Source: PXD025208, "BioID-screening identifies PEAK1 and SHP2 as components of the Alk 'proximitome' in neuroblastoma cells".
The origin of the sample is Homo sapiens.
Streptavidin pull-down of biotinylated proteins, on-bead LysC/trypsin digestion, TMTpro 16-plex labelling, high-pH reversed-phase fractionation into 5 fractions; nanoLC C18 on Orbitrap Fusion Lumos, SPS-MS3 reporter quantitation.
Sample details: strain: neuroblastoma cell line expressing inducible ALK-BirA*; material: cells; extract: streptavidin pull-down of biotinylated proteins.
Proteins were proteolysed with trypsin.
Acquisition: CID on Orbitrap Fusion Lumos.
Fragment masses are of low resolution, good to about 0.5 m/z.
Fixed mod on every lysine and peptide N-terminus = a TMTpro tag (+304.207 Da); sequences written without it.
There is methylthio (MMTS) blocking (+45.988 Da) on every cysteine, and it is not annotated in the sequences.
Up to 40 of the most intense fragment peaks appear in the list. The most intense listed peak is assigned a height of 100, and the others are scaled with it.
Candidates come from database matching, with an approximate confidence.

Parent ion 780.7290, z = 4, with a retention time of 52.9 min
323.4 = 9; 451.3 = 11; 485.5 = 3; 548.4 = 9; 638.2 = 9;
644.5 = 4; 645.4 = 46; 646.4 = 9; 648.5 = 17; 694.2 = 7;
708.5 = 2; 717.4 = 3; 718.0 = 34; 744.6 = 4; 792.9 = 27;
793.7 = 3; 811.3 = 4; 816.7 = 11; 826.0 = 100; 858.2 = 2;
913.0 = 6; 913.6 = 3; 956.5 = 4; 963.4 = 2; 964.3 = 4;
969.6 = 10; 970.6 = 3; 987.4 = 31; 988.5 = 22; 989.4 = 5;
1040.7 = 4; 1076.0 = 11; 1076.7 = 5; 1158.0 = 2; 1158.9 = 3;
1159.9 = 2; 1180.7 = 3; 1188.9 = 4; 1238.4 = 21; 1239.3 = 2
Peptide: STLEQKPSKPAAPQVPPK
Certainty: 90%
Next best: n/a
Theoretical neutral mass: 3118.8860 Da; Error: +0.3 ppm; Cleavages seen: 7 of 17; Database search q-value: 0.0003
Matched peaks:
323.4 = 9 (y3^2+); 451.3 = 11 (y1); 485.5 = 3 (y6^2+); 548.4 = 9 (y2); 638.2 = 9 (b9^3+);
644.5 = 4 (none); 645.4 = 46 (y3); 646.4 = 9 (y3 isotope); 648.5 = 17 (b6^2+); 694.2 = 7 (none);
708.5 = 2 (none); 717.4 = 3 (b4-18); 718.0 = 34 (b12^3+); 744.6 = 4 (y4); 792.9 = 27 (b14^3+);
793.7 = 3 (none); 811.3 = 4 (none); 816.7 = 11 (none); 826.0 = 100 (b15^3+); 858.2 = 2 (none);
913.0 = 6 (y12^2+); 913.6 = 3 (none); 956.5 = 4 (b9^2+); 963.4 = 2 (none); 964.3 = 4 (none);
969.6 = 10 (y6); 970.6 = 3 (y6 isotope); 987.4 = 31 (none); 988.5 = 22 (none); 989.4 = 5 (none);
1040.7 = 4 (none); 1076.0 = 11 (b12^2+); 1076.7 = 5 (none); 1158.0 = 2 (none); 1158.9 = 3 (none);
1159.9 = 2 (none); 1180.7 = 3 (none); 1188.9 = 4 (b14^2+); 1238.4 = 21 (b15^2+); 1239.3 = 2 (none)